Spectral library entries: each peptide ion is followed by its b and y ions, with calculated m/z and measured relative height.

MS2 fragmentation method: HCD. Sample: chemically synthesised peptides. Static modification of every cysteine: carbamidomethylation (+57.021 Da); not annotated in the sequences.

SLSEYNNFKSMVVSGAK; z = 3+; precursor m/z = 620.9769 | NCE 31
147.113 11 y1
201.123 34 b2
218.150 5 y2
275.171 8 y3
288.155 4 b3
362.203 21 y4
453.758 1 y9 2+
461.272 11 y5
560.340 7 y6
584.313 7 y11 2+
641.335 14 y12 2+
691.381 6 y7
722.866 32 y13 2+
778.413 32 y8
787.388 13 y14 2+
822.390 16 b15 2+
830.904 100 y15 2+
906.508 16 y9
1053.576 8 y10
1167.619 7 y11
1281.662 3 y12

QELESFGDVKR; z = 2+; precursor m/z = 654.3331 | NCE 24
175.119 31 y1
258.108 64 b2
303.214 10 y2
361.203 2 y6 2+
371.193 33 b3
402.282 35 y3
404.719 17 y7 2+
469.241 15 y8 2+
500.235 19 b4
517.309 7 y4
525.783 39 y9 2+
574.331 56 y5
587.267 4 b5
590.304 14 y10 2+
721.399 44 y6
734.336 3 b6
808.431 100 y7
906.384 7 b8
937.474 69 y8
1005.452 3 b9
1050.558 85 y9
1133.547 3 b10
1179.600 6 y10

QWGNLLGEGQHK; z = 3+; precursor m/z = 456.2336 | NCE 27
147.113 5 y1
235.130 2 y4 2+
284.172 7 y2
299.651 1 y5 2+
315.145 1 b2
328.162 19 y6 2+
384.704 14 y7 2+
441.246 7 y8 2+
469.252 15 y4
486.210 8 b4
498.267 4 y9 2+
526.778 29 y10 2+
598.294 9 y5
599.294 16 b5
610.794 1 b11 2+
619.817 2 y11 2+
655.316 100 y6
768.400 15 y7
769.399 5 b7
881.484 2 y8

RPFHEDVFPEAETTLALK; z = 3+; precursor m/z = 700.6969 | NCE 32
147.113 5 y1
254.161 4 b2
260.197 4 y2
269.648 4 b4 2+
331.234 4 y3
334.169 5 b5 2+
388.232 1 y7 2+
391.683 100 b6 2+
401.230 2 b3
441.217 38 b7 2+
444.318 4 y4
488.271 1 y9 2+
514.751 9 b8 2+
536.798 30 y10 2+
538.288 5 b4
545.366 3 y5
563.277 2 b9 2+
610.332 4 y11 2+
627.799 2 b10 2+
646.413 6 y6
663.317 1 b11 2+
667.331 3 b5
727.839 1 b12 2+
775.456 6 y7
778.362 1 b13 2+
782.358 32 b6
846.493 17 y8
881.426 23 b7
975.536 11 y9
1028.495 23 b8
1072.589 33 y10
1219.657 3 y11
1254.590 1 b10
1318.725 1 y12

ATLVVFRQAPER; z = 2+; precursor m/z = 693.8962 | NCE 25
175.119 100 y1
286.176 14 b3
385.245 41 b4
401.214 29 y3
472.251 16 y4
484.313 8 b5
551.312 7 y9 2+
600.310 20 y5
787.482 12 b7
986.578 26 b9
1002.548 9 y8
1212.674 87 b11

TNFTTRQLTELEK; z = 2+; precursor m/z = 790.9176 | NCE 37
147.113 100 y1
216.098 61 b2
276.155 44 y2
363.166 15 b3
389.239 34 y3
721.363 17 b6
849.421 28 b7
962.505 24 b8
1063.553 27 b9
1192.596 91 b10
1434.722 25 b12

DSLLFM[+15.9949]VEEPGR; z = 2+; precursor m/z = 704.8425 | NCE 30
175.119 4 y1
203.066 13 b2
232.140 2 y2
316.150 61 b3
329.193 69 y3
417.195 6 y7 2+
429.234 24 b4
458.236 31 y4
490.729 16 y8 2+
547.271 5 y9 2+
576.303 7 b5
587.278 45 y5
603.813 4 y10 2+
686.347 58 y6
723.338 7 b6
822.407 1 b7
833.382 60 y7
951.449 2 b8
980.451 100 y8
1093.535 29 y9

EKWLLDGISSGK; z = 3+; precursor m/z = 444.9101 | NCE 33
147.113 11 y1
189.603 2 y4 2+
204.134 30 y2
246.145 1 y5 2+
258.145 10 b2
291.166 29 y3
378.198 100 y4
444.224 11 b3
491.282 9 y5
548.304 33 y6
557.308 16 b4
663.331 40 y7
670.392 2 b5
776.415 3 y8
785.419 1 b6
842.441 3 b7
889.499 1 y9